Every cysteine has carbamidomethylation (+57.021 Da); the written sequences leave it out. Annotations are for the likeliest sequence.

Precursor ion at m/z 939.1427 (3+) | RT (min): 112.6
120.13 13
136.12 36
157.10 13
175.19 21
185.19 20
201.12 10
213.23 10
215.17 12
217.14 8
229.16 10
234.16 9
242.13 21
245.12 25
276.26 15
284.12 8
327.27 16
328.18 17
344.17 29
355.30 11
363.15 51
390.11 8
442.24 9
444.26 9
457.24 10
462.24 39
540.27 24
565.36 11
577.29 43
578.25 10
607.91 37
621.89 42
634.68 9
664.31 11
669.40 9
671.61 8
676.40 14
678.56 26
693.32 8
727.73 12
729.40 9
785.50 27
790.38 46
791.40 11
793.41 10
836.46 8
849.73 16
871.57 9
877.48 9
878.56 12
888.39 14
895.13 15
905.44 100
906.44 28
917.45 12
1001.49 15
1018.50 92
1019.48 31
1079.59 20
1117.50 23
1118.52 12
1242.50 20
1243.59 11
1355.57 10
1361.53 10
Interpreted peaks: 175.19 (y1+), 276.26 (y2+), 363.15 (y3+), 462.24 (y4+), 577.29 (y5+), 676.40 (y6+), 790.38 (y7+), 905.44 (y8+), 1018.50 (y9+), 1117.50 (y10+), 1361.53 (y12+), 185.19 (b2+), 242.13 (b3+), 355.30 (b4+), 540.27 (b6+), 877.48 (b9+), 1079.59 (b11+), 1242.50 (b12+), 621.89 (b12++), 1355.57 (b13+), 678.56 (b13++), 727.73 (b14++), 785.50 (b15++), 444.26 (y4-H2O+), 888.39 (y8-NH3+), 1001.49 (y9-NH3+), 917.45 (y16-H2O++), 669.40 (b13-H2O++), 157.10 (a2+ or y1-H2O+), 136.12 (imm. Y), 578.25 (y5+ isotope), 791.40 (y7+ isotope), 906.44 (y8+ isotope), 1019.48 (y9+ isotope), 1118.52 (y10+ isotope), 1243.59 (b12+ isotope)
Putative peptide: LAGINASHLSDYLVDEVLDNVDVSTR 99%
Calculated mass: 2814.4036 Da | Precursor error: +1.0 ppm | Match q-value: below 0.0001 | Stretches of unproven order: L1-A2, N5-A6, S7-L9, S10-D11

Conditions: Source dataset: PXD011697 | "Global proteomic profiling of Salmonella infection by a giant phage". Sample: Salmonella phage SPN3US. The sample: material: cells; medium: M9CA medium with glucose. Proteins were digested with trypsin. For these measurements the instrument was Orbitrap Fusion Lumos. Fragment m/z values are accurate only to about 0.5.